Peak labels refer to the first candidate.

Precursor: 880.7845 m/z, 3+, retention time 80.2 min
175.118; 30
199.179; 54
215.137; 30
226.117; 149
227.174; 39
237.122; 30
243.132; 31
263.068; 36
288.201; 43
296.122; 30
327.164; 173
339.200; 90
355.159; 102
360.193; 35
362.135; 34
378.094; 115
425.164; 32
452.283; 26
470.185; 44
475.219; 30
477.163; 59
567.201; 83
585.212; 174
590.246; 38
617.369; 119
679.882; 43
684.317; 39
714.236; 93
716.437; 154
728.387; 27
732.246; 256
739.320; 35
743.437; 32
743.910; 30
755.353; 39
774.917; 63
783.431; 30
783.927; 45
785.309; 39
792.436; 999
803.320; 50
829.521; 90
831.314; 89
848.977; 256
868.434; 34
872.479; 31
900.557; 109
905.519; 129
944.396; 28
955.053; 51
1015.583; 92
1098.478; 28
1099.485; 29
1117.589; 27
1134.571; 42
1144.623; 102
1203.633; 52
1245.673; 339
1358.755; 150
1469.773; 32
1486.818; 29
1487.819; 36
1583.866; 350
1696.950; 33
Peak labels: 617.369 -> y5, 716.437 -> y6, 829.521 -> y7, 900.557 -> y8, 1015.583 -> y9, 1144.623 -> y10, 1245.673 -> y11, 1358.755 -> y12, 679.882 -> y12++, 1486.818 -> y13, 743.910 -> y13++, 1583.866 -> y14, 792.436 -> y14++, 1696.950 -> y15, 848.977 -> y15++, 905.519 -> y16++, 955.053 -> y17++, 355.159 -> b4, 470.185 -> b5, 585.212 -> b6, 732.246 -> b7, 831.314 -> b8, 944.396 -> b9, 783.431 -> y14-H2O++, 783.927 -> y14-NH3++, 567.201 -> b6-H2O, 714.236 -> b7-H2O, 327.164 -> a4, 803.320 -> a8, 199.179 -> LL-CO internal, 215.137 -> IT internal, 226.117 -> PQ internal, 227.174 -> LL internal, 263.068 -> DM(ox) internal, 339.200 -> LPQ internal, 360.193 -> M(ox)VL internal, 362.135 -> DM(ox)V internal, 378.094 -> DDM(ox) internal, 452.283 -> LLPQ internal, 475.219 -> DM(ox)VL internal, 477.163 -> VDDM(ox) internal, 684.317 -> PQITED internal, 1487.819 -> y13 M+1
Proposed peptides:
1. (pyro)-QSGVDDM(ox)VLLPQITEDAIVSNLRK (0.99)
PTMs: cyclisation to pyroglutamate on the N-terminus and oxidation on M7
Formula: C113H190N30O40S
Calculated mass: 2639.3476 Da
Error: -6.0 ppm
Intensity explained: 87%
Protein: Myosin IF (Myo1f, Q8CG29)
Residues: 16-39
Protein's organism: Mus musculus

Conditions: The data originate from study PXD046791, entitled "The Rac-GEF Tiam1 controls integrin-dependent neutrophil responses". Taxonomy: Mus musculus. Recorded for this sample: material: neutrophils; treatment: fMLP; bait GST-Rac1-G15A; extract: GST-Rac1-G15A pull-down, high-pH reversed-phase fractions. The proteins underwent trypsin digestion. Instrument: Orbitrap Fusion Lumos (fragmentation by HCD).